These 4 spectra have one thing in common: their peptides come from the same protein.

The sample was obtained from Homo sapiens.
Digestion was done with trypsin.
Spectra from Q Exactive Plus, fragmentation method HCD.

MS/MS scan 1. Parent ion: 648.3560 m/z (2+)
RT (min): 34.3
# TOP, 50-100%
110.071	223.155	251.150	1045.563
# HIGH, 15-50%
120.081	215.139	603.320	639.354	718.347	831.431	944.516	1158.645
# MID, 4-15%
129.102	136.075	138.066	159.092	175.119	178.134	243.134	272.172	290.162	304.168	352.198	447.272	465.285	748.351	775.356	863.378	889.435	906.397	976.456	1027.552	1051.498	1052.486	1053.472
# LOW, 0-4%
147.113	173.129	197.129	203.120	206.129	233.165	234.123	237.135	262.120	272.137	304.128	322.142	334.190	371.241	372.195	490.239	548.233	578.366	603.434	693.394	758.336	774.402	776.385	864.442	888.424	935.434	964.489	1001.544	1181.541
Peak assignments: 175.119 y1 +R, 490.239 y4 +SNN, 603.320 y5 +L, 718.347 y6 +D, 831.431 y7 +I, 944.516 y8 +L, 1045.563 y9 +T, 1158.645 y10 +L, 251.150 b2 +HL, 352.198 b3 +T, 465.285 b4 +L, 578.366 b5 +I, 693.394 b6 +D, 272.137 y2-NH3, 1027.552 y9-H2O, 334.190 b3-H2O, 447.272 b4-H2O, 223.155 a2, 639.354 parent-H2O^2, 197.129 LT-H2O internal, 215.139 LT internal, 110.071 immonium H
First choice: HLTLIDLSNNR
Confidence: confident

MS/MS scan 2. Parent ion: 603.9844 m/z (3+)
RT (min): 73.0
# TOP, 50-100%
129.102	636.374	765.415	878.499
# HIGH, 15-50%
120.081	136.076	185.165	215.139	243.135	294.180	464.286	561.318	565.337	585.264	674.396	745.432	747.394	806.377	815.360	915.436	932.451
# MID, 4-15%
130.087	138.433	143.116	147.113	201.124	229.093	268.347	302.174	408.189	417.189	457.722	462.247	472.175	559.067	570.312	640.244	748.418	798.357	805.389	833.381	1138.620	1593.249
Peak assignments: 147.113 y1 +K, 294.180 y2 +F, 464.286 y4 +GI, 565.337 y5 +T, 636.374 y6 +A, 765.415 y7 +E, 878.499 y8 +L, 585.264 b5, 833.381 b7 +FT, 932.451 b8 +V, 129.102 y1-H2O, 130.087 y1-NH3, 747.394 y7-H2O, 815.360 b7-H2O, 915.436 b8-NH3, 805.389 a7, 201.124 TV internal, 215.139 LE-CO internal, 229.093 NN internal, 243.135 LE internal, 120.081 immonium F
First choice: LNNNEFTVLEATGIFK
Confidence: confident

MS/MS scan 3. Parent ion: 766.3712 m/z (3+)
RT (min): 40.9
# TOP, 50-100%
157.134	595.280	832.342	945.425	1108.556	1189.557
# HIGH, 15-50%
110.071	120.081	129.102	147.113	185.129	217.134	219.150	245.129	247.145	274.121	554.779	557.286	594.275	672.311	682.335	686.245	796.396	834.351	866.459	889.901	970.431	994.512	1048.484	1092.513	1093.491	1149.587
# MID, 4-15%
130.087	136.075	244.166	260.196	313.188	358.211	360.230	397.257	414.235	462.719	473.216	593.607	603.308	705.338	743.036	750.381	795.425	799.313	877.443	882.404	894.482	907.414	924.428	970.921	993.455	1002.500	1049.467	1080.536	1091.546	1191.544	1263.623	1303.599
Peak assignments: 147.113 y1 +K, 260.196 y2 +L, 397.257 y3 +H, 557.286 y4 +C[+57.0215], 672.311 y5 +D, 832.342 y6 +C[+57.0215], 945.425 y7 +I, 473.216 y7^2, 1092.513 y8 +F, 1189.557 y9 +P, 595.280 y9^2, 1303.599 y10 +N, 185.129 b2 +AI, 313.188 b3 +Q, 414.235 b4 +T, 682.335 b6 +MH, 795.425 b7 +L, 866.459 b8 +A, 994.512 b9 +Q, 1108.556 b10 +N, 554.779 b10^2, 603.308 b11^2 +P, 129.102 y1-H2O, 130.087 y1-NH3, 1048.484 y17-NH3^2, 1091.546 b10-NH3, 157.134 a2, 217.134 PF-CO internal, 245.129 PF internal, 274.121 IC[+57.0215] internal, 358.211 PFI internal, 110.071 immonium H, 120.081 immonium F
First choice: AIQTMHLAQNPFIC[+57.0215]DC[+57.0215]HLK
Confidence: confident

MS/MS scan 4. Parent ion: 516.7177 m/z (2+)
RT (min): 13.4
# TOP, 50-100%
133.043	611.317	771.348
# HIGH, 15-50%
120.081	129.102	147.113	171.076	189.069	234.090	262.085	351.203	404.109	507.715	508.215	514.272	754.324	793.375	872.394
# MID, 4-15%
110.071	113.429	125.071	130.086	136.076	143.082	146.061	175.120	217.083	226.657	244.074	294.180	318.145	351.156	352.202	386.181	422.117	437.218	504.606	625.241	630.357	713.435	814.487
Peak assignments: 147.113 y1 +K, 294.180 y2 +F, 351.203 y3 +G, 514.272 y4 +Y, 611.317 y5 +P, 771.348 y6 +C[+57.0215], 386.181 y6^2, 872.394 y7 +T, 262.085 b2 +C[+57.0215]T, 422.117 b3 +C[+57.0215], 129.102 y1-H2O, 130.086 y1-NH3, 754.324 y6-NH3, 244.074 b2-H2O, 404.109 b3-H2O, 133.043 a1, 234.090 a2, 507.715 parent-H2O^2, 318.145 PYG internal, 120.081 immonium F, 136.076 immonium Y, 508.215 parent-H2O^2 M+1
First choice: C[+57.0215]TC[+57.0215]PYGFK
Confidence: confident

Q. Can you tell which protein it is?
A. Slit homolog 2 protein (SLIT2, O94813).